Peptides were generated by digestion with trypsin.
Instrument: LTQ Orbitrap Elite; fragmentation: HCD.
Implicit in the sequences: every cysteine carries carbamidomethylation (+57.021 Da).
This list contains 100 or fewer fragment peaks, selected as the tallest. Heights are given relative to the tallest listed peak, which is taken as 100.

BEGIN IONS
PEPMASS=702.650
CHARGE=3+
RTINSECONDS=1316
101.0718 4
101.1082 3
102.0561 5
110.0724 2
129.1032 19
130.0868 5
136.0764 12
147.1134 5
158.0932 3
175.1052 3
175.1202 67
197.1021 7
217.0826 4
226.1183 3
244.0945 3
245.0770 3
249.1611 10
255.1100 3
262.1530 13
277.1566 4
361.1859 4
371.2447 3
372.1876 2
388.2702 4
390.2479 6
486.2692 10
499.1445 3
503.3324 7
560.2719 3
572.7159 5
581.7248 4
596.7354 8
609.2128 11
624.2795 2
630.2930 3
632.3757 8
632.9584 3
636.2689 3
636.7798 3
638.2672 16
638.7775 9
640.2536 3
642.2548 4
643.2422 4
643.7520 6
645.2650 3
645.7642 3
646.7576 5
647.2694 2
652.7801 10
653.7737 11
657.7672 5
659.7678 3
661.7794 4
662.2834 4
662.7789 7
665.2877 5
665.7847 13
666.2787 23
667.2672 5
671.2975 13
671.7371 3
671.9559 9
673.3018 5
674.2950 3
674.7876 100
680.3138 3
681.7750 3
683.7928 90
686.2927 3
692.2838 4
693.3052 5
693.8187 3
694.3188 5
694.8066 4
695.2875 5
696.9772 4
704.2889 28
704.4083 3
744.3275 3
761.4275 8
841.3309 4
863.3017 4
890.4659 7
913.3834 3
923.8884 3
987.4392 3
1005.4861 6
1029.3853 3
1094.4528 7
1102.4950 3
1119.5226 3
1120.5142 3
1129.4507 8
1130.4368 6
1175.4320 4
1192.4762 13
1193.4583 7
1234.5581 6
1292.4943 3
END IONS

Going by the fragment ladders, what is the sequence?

Precursor (3+) at m/z 702.650: neutral mass 2104.928 Da.

y series, C-terminal residue first, counted from water plus a proton (19.018):
y1 175.1202: +156.1024 = R
y2 262.1530: +87.0328 = S
y3 390.2479: +128.0949 = K
y4 503.3324: +113.0845 = L/I
y5 632.3757: +129.0433 = E
y6 761.4275: +129.0518 = E
y7 890.4659: +129.0384 = E
y8 1005.4861: +115.0202 = D
y9 1119.5226: +114.0365 = N
y10 1234.5581: +115.0355 = D
The whole peptide (MH+) lies 871.38 above the last y ion, matching a gap that this step does not resolve

b series, reading in from the N-terminus, initial value a proton (1.007):
b 372.1876: +371.1803 = a gap that this step does not resolve
b 630.2930: +258.1054 = a gap that this step does not resolve
b 744.3275: +114.0345 = N

b 744.3275 plus y 1234.5581 differs from the neutral mass plus two protons by 128.06 = Q

The steps fix [371.1803][258.1054]NQDNDEEELKSR, where a mass stands for residues that they leave open. Any L could be I.

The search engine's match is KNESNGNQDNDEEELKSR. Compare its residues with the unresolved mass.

KNE weighs 371.180, for the gap of 371.1803.
SNG weighs 258.096, for the gap of 258.1054.
Total: 2104.926 Da calculated, 2104.928 Da from the precursor.

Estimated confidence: very strong
Matched peaks: 175.12 y1 | 262.15 y2 | 390.25 y3 | 503.33 y4 | 632.38 y5 | 761.43 y6 | 890.47 y7 | 1005.49 y8 | 1119.52 y9 | 560.27 y9++ | 1234.56 y10 | 372.19 b3 | 630.29 b6 | 744.33 b7 | 158.09 y1-NH3 | 1102.50 y9-NH3 | 673.30 y11-NH3++ | 923.89 y16-NH3++ | 226.12 b2-NH3 | 101.11 a1 | 696.98 parent-NH3+++ | 101.07 immonium Q | 102.06 immonium E